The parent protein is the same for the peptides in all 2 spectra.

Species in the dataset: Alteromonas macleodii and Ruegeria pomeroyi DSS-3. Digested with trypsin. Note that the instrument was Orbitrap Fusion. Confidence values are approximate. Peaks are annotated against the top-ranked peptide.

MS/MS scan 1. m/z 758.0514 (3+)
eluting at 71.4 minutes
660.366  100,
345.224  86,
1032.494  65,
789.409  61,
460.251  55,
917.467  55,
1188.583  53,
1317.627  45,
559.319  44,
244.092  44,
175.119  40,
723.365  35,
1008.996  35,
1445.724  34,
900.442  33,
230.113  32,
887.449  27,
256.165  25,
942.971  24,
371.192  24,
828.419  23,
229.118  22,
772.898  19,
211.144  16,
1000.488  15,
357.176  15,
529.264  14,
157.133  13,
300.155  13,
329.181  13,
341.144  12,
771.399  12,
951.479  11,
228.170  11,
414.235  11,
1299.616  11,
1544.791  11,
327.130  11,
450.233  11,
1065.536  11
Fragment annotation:
m/z 175.119: y1 +R
m/z 345.224: y3 +AV
m/z 460.251: y4 +D
m/z 559.319: y5 +V
m/z 660.366: y6 +T
m/z 789.409: y7 +E
m/z 917.467: y8 +Q
m/z 1032.494: y9 +D
m/z 1188.583: y11 +GV
m/z 1317.627: y12 +E
m/z 1445.724: y13 +K
m/z 723.365: y13++
m/z 1544.791: y14 +V
m/z 772.898: y14++
m/z 887.449: y16++ +TQ
m/z 951.479: y17++ +Q
m/z 1008.996: y18++ +D
m/z 1065.536: y19++ +L
m/z 256.165: b3 +AAL
m/z 371.192: b4 +D
m/z 771.399: y7-H2O
m/z 900.442: y8-NH3
m/z 450.233: y8-H2O++
m/z 1299.616: y12-H2O
m/z 828.419: y15-NH3++
m/z 942.971: y17-NH3++
m/z 1000.488: y18-NH3++
m/z 228.170: a3
m/z 229.118: internal LD
m/z 230.113: internal QT
m/z 244.092: internal DQ
m/z 300.155: internal ALD
m/z 329.181: internal TQV
m/z 357.176: internal LDQ
m/z 414.235: internal VKEG
Top hit: AALDQTQVKEGVDQETVDAVR
Conf.: near certain, 99%

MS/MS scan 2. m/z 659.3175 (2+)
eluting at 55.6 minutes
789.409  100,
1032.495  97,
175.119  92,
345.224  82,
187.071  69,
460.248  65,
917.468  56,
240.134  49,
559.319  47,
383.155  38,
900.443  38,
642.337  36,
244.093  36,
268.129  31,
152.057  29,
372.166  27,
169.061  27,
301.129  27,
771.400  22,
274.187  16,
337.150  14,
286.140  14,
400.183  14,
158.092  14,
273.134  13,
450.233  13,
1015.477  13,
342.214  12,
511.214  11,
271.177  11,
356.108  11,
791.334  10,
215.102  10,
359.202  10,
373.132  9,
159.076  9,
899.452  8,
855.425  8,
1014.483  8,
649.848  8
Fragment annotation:
m/z 175.119: y1 +R
m/z 274.187: y2 +V
m/z 345.224: y3 +A
m/z 460.248: y4 +D
m/z 559.319: y5 +V
m/z 789.409: y7 +ET
m/z 917.468: y8 +Q
m/z 1032.495: y9 +D
m/z 187.071: b2 +EG
m/z 286.140: b3 +V
m/z 158.092: y1-NH3
m/z 771.400: y7-H2O
m/z 899.452: y8-H2O
m/z 900.443: y8-NH3
m/z 450.233: y8-H2O++
m/z 1014.483: y9-H2O
m/z 1015.477: y9-NH3
m/z 169.061: b2-H2O
m/z 268.129: b3-H2O
m/z 383.155: b4-H2O
m/z 511.214: b5-H2O
m/z 159.076: a2
m/z 215.102: internal VD
m/z 244.093: internal DQ
m/z 373.132: internal DQE
m/z 400.183: internal GVDQ
Top hit: EGVDQETVDAVR
Conf.: near certain, 99%

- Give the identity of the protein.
  FeS assembly protein SufB (sufB, Q5LRV0, Ruegeria pomeroyi).

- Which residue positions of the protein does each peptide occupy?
  AALDQTQVKEGVDQETVDAVR (2-22), EGVDQETVDAVR (11-22).

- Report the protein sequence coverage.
  21 out of 506 residues (4%).